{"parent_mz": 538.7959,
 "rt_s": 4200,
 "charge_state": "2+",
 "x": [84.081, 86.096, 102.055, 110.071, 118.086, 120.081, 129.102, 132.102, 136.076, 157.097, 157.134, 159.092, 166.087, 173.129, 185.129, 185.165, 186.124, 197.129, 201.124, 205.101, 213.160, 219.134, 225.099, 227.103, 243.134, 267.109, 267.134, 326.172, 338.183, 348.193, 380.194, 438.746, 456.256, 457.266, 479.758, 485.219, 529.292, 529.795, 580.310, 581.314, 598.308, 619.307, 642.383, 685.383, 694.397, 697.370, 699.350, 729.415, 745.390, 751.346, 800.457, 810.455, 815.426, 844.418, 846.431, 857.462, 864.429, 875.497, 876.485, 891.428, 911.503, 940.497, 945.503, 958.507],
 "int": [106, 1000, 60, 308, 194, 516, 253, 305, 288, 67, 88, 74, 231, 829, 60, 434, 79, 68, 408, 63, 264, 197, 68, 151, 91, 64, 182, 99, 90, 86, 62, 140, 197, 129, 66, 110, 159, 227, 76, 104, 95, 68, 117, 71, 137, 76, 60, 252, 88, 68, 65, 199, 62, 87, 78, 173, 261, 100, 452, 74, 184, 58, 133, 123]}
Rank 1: VLLSHM[Oxidation]ITF - firm, 99%
Mods: oxidation on M6
Elemental formula: C50H81N11O13S
Error: +3.4 ppm
Cleavages seen: 5 of 8
Protein: Phosphoinositide 3-kinase regulatory subunit 4 (PIK3R4, Q99570)
Protein's organism: Homo sapiens
Observed mass: 1075.577 Da
Ions assigned: 86.096 imm L/I; 120.081 imm F; 185.165 a2; 110.071 imm H; 213.160 b2; 864.429 y7; 166.087 y1; 529.795 p-H2O++; 810.455 b7; 456.256 b8++; 911.503 b8; 267.134 y2; 485.219 int. LSHM[Oxidation]; 338.183 int. LSH; 697.370 b6; 751.346 y6
Likely also present: SLFSGKPEVL, 2+, precursor 538.80. Ions: 132.102 y1; 201.124 b2; 348.193 b3; 457.266 y4; 642.383 y6; 729.415 y7; 846.431 b8; 876.485 y8; 945.503 b9

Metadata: Sample species: Homo sapiens. Sample details: run type: fraction series; strain: SK-N-MC expressing HLA-A*02:01; material: cells; health: Ewing sarcoma; treatment: interferon gamma; dose: 100 IU/mL; time: 24 h; extract: HLA class I peptides (bb7.2 immunoprecipitation); fraction: 4. The spectra come from peptides that were not subjected to protease digestion. The fragmentation method was HCD, and the measurements were made on Orbitrap Fusion.